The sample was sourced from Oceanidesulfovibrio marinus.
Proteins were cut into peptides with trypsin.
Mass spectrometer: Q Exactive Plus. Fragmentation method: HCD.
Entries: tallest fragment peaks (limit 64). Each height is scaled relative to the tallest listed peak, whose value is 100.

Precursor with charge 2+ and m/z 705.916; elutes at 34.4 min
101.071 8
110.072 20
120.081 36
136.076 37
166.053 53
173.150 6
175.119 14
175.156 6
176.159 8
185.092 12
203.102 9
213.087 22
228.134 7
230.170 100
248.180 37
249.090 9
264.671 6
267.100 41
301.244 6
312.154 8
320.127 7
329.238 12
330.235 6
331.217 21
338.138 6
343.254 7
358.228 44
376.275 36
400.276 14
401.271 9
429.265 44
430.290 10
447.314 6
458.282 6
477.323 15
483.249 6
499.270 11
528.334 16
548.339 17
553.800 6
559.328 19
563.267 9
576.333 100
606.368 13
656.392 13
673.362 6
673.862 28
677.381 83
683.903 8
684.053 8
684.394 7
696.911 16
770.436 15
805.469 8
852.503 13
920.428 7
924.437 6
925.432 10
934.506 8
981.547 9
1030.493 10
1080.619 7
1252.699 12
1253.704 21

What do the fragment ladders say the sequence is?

Precursor at m/z 705.916 and 2+, hence neutral mass 1409.817 Da.

The y ladder begins at 19.018 (water plus a proton) and is read from the C-terminus:
y1 376.275: +357.257 = K(+229.16)
y2 477.323: +101.048 = T
y3 606.368: +129.045 = E
y5 852.503: +246.135 = a gap (could be F + V, in either order)
y6 981.547: +129.044 = E
y7 1080.619: +99.072 = V
Beyond the last y ion, up to the whole peptide (MH+): 330.21 = T with the terminal +229.16

b series, read from the N-terminus, beginning at a proton (1.007):
b1 331.217: +330.210 = T with the terminal +229.16
b2 430.290: +99.073 = V
b3 559.328: +129.038 = E
b5 805.469: +246.141 = a gap (could be F + V, in either order)
b6 934.506: +129.037 = E
From the last b ion up to MH+ less water: 458.31 = a gap (could be K(+229.16) + T, in either order)

From these steps alone: (+229.16)-TVE<gap 246.141>ETK(+229.16).

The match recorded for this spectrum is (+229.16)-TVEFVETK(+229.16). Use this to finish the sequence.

246.141 Da is FV, whose residues add up to 246.137.
The peptide's calculated mass is 1409.817 Da.

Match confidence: 0.99
Peak annotations:
immonium F 120.081
cleaved tag 230.170
b1 331.217
y1 376.275
b2 430.290
y2 477.323
b3 559.328
y3 606.368
prec-H2O^2 696.911
b5 805.469
y5 852.503
b6 934.506
y6 981.547
y7 1080.619